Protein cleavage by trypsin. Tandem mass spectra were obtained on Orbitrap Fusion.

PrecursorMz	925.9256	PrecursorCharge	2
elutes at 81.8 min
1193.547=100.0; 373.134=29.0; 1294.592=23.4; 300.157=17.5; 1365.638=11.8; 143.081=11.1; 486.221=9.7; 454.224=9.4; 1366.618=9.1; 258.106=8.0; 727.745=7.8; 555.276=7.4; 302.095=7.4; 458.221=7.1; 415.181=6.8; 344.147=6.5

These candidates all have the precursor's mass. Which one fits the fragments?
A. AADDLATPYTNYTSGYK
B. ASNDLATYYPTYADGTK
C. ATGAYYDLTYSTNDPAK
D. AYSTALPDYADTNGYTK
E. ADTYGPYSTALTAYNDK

A
Tally of matched b and y ions: 9 for A, 0 for B, 1 for C, 0 for D and 0 for E.

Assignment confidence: 99%
Matched peaks: 143.081 is b2 | 258.106 is b3 | 300.157 is int DLA | 302.095 is int ADD | 344.147 is int DDL | 373.134 is b4 | 415.181 is int ADDL | 454.224 is y4 | 458.221 is y8-18(2+) | 486.221 is b5 | 555.276 is y5 | 1193.547 is y10 | 1294.592 is y11 | 1365.638 is y12